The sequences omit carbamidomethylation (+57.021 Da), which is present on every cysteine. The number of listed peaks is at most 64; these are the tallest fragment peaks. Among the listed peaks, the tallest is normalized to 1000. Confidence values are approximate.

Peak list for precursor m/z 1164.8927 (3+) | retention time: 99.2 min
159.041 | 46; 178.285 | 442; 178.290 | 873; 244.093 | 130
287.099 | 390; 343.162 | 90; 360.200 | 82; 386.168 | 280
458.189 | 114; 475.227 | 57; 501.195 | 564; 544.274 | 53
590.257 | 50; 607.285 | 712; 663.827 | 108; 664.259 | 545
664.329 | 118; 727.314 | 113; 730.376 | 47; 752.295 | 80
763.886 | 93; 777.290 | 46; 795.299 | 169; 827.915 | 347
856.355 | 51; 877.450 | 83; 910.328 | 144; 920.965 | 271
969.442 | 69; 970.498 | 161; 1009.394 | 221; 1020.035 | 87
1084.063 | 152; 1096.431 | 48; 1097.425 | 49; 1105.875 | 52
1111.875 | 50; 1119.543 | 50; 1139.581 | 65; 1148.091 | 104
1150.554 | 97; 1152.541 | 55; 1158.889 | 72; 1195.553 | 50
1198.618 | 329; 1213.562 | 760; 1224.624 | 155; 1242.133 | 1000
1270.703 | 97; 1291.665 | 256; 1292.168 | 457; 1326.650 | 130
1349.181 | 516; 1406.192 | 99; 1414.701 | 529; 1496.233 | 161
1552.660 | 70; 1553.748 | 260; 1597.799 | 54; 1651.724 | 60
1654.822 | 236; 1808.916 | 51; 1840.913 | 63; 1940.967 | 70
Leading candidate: unknown
Neutral mass: 3491.656 Da

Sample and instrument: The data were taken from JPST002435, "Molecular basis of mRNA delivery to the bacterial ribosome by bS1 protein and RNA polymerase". Organism(s): Escherichia coli. Digestion was done with trypsin. Instrument used: Orbitrap Fusion Lumos. Fragmentation used: HCD.